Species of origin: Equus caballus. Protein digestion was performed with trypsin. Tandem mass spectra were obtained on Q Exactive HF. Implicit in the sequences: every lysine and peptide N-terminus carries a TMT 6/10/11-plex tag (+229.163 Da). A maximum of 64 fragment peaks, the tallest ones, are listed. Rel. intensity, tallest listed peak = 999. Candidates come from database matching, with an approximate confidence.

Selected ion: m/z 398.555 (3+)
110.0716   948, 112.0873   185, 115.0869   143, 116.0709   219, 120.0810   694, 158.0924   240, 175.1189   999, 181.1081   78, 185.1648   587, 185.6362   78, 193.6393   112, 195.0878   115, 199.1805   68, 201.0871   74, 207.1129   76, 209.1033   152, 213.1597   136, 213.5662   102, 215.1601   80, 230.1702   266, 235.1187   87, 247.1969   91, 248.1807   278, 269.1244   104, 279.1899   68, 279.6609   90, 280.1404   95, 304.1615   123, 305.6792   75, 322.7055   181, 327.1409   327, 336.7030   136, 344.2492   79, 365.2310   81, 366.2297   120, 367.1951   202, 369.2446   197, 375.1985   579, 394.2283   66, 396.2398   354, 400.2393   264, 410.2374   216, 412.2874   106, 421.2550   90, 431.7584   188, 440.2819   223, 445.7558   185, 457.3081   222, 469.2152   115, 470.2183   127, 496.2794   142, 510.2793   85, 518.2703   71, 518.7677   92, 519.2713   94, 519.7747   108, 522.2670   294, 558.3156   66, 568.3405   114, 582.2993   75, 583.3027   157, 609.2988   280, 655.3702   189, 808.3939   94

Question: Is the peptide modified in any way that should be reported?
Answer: No, none to report.

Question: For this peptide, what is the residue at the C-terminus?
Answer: R = arginine.

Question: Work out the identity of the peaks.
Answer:
175.1189 → y1
304.1615 → y2
375.1985 → y3
522.2670 → y4
609.2988 → y5
808.3939 → y7
193.6393 → b1(2+)
457.3081 → b2
336.7030 → b4(2+)
410.2374 → b5(2+)
445.7558 → b6(2+)
510.2793 → b7(2+)
158.0924 → y1-NH3
440.2819 → b2-NH3
568.3405 → b3-NH3
655.3702 → b4-NH3
112.0873 → imm(R-NH3)
120.0810 → imm(F)
230.1702 → cleaved tag

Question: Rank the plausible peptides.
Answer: RAQSFAER
Confidence in the match: 0.99